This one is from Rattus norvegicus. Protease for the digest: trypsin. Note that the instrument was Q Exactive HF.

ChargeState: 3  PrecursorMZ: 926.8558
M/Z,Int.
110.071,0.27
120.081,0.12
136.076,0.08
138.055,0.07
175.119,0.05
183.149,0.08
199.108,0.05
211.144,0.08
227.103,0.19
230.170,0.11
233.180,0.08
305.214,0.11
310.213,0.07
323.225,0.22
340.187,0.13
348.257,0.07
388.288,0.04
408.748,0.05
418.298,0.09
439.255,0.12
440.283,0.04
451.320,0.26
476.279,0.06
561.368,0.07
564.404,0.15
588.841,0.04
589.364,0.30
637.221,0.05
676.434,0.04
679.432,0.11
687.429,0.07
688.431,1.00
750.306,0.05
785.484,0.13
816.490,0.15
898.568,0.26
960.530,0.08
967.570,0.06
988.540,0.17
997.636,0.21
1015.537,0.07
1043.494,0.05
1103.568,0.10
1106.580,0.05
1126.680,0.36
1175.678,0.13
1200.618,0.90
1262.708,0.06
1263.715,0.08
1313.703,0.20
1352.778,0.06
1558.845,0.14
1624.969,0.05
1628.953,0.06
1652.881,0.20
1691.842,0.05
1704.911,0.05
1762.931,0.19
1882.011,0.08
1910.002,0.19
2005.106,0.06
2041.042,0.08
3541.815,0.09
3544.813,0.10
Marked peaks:
  451.320 y1+ +K(tmtpro)
  564.404 y2+ +L
  679.432 y3+ +D
  816.490 y4+ +H
  408.748 y4++
  988.540 y6+ +GD
  1103.568 y7+ +D
  1200.618 y8+ +P
  1313.703 y9+ +L
  1652.881 y12+ +PEI
  476.279 b2+ +(tmtpro)-NG
  589.364 b3+ +I
  688.431 b4+ +V
  785.484 b5+ +P
  898.568 b6+ +I
  997.636 b7+ +V
  1126.680 b8+ +E
  1352.778 b10+ +PE
  561.368 a3+
  183.149 int. PI-CO
  199.108 int. EP-CO
  211.144 int. PI
  227.103 int. EP
  310.213 int. IVP
  340.187 int. PEI
  439.255 int. PIVE
  637.221 int. PDGDHD
  110.071 Imm-H
  305.214 intact tag
Sequence: (tmtpro)-NGIVPIVEPEILPDGDHDLK(tmtpro) (prob. 99%)
Modified residues: a TMTpro tag on the N-terminus and a TMTpro tag on K20
Explained intensity: 67%
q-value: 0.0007
Neutral mass: 2777.546 Da
Termini: one end was not made by the enzyme